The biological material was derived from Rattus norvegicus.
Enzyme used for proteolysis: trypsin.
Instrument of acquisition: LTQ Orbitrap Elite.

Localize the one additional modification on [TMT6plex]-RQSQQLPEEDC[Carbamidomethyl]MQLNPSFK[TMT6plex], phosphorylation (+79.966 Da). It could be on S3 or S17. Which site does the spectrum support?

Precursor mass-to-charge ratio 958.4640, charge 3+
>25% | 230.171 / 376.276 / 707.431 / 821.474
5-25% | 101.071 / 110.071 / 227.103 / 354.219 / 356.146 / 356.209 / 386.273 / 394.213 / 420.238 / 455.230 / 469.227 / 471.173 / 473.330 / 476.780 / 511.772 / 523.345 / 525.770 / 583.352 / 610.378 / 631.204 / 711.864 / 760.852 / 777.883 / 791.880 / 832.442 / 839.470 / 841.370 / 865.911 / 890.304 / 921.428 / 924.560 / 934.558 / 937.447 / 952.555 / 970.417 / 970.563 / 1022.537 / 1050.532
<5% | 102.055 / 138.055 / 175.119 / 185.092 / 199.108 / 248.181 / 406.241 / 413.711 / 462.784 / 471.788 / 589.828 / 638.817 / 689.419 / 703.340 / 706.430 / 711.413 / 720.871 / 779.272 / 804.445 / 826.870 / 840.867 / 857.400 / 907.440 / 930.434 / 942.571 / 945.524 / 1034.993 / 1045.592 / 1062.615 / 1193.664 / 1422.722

The evidence from y3+ at 610.378, y4+ at 707.431 and y5+ at 821.474 fits S3 and not S17. S3 bears the modification, and the peptide is [TMT6plex]-RQS[Phospho]QQLPEEDC[Carbamidomethyl]MQLNPSFK[TMT6plex].

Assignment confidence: high, 99%
Identified fragments:
707.431	y4+
821.474	y5+
230.171	intact tag
376.276	y1+
523.345	y2+
610.378	y3+
934.558	y6+
469.227	b5++
711.864	b10-H3PO4++
1050.532	b6+
583.352	b3-H3PO4+
921.428	b13-H3PO4++
952.555	b6-H3PO4+
525.770	b6++
471.173	internal PEED
354.219	y4++
760.852	b10++
791.880	b11-H3PO4++
227.103	internal PE
937.447	b5+
420.238	b5-H3PO4++
101.071	imm. Q
386.273	b1+
631.204	internal PEEDC[Carbamidomethyl]
356.146	internal PEE
839.470	b5-H3PO4+
970.417	b13++
841.370	b11++ isotope
356.209	b4-H3PO4++
1022.537	a6+
476.780	b6-H3PO4++
711.413	b4-H3PO4+
840.867	b11++
689.419	y4-H2O+
804.445	y5-NH3+
638.817	b8++
857.400	b12-H3PO4++
1045.592	y7-NH3+
1062.615	y7+
589.828	b8-H3PO4++
703.340	b9++
185.092	internal PS
1034.993	b15-H3PO4++
102.055	imm. E
1422.722	b10-H3PO4+
199.108	internal PE-CO
1193.664	y8+